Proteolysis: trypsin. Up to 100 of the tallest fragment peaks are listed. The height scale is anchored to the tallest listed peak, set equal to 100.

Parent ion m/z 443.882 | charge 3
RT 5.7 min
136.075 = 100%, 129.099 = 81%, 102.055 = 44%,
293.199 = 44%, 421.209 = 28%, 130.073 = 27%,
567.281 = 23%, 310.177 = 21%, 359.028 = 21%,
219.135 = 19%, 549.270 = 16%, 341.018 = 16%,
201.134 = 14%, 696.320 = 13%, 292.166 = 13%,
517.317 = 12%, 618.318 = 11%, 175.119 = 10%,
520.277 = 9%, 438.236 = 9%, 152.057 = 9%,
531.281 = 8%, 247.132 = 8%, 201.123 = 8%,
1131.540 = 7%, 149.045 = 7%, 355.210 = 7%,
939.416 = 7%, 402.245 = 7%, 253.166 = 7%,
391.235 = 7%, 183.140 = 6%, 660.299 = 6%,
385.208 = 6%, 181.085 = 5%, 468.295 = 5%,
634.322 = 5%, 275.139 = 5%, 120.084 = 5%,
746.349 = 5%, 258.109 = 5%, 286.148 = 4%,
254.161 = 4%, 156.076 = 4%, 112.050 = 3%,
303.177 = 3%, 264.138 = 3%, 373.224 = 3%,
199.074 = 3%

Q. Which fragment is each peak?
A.
  310.177 y2 +YK
  438.236 y3 +Q
  567.281 y4 +E
  696.320 y5 +E
  939.416 y7 +EN
  292.166 b2 +YK
  391.235 b3 +V
  520.277 b4 +E
  634.322 b5 +N
  421.209 y3-NH3
  549.270 y4-H2O
  275.139 b2-NH3
  373.224 b3-H2O
  746.349 b6-NH3
  102.055 Imm-E
  136.075 Imm-Y

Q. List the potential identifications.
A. YKVENEEQYK
P(correct): 99%